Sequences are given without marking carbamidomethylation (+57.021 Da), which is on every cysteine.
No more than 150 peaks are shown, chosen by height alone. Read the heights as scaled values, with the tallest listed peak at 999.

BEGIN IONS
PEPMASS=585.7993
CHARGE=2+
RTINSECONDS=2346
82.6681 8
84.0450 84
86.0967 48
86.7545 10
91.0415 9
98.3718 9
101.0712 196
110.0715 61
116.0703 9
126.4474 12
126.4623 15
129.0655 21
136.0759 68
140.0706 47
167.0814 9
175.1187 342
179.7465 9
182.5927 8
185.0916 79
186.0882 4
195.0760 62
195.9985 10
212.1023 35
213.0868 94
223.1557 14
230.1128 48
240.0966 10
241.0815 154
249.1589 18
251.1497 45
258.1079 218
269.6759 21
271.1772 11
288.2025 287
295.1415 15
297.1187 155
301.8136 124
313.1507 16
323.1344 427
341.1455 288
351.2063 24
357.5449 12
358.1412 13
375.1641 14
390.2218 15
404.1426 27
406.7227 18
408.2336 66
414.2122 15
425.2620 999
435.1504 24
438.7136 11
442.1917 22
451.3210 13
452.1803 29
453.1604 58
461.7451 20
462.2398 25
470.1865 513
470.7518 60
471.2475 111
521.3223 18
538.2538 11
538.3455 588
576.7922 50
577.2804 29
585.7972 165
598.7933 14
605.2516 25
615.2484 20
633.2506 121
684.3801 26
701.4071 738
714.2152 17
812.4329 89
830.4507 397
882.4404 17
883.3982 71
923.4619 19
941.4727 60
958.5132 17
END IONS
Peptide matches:
1. [Gln->pyro-Glu]-QTQEYIHIR (confidence 0.99)
Calculated monoisotopic mass: 1169.5829 Da; Precursor error: +1.0 ppm; Share of listed intensity explained: 87%; Cleavages seen: 7 of 8; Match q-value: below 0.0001; Protein: SUI1 domain-containing protein (SMACR_05425, A0A8S8ZEB6); Protein positions: 135-143; Measured neutral mass: 1169.584 Da
Fragment assignments: 425.26 (y3); 701.41 (y5); 538.35 (y4); 470.19 (b4); 323.13 (b3-H2O); 830.45 (y6); 175.12 (y1); 341.15 (b3); 288.20 (y2); 258.11 (int. QE); 101.07 (imm. Q); 585.80 (precursor^2+); 633.25 (b5); 471.25 (y7-NH3^2+); 213.09 (b2); 812.43 (y6-H2O); 84.05 (a1); 185.09 (a2); 883.40 (b7); 136.08 (imm. Y); 408.23 (y3-NH3); 195.08 (b2-H2O); 110.07 (imm. H); 470.75 (y7-H2O^2+); 453.16 (b4-NH3); 576.79 (precursor-H2O^2+); 230.11 (int. TQ); 86.10 (imm. L/I); 251.15 (int. IH); 212.10 (int. TQ-H2O); 452.18 (b4-H2O); 577.28 (precursor-NH3^2+); 684.38 (y5-NH3); 605.25 (a5); 351.21 (y5^2+); 442.19 (a4); 269.68 (y4^2+); 521.32 (y4-NH3); 406.72 (y6-H2O^2+); 958.51 (y7); 313.15 (a3); 414.21 (int. YIH); 223.16 (int. IH-CO); 271.18 (y2-NH3); 240.10 (int. QE-H2O)

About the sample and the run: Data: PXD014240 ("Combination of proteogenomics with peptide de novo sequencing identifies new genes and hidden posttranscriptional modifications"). Species of origin: Sordaria macrospora. The sample: strain: R19027 (wild type); genotype: wild type; genome: PRJNA391581; material: mycelium; time: 7 days; medium: BMM liquid medium; method: trypsin digestion, pH 8. The sample was digested using trypsin.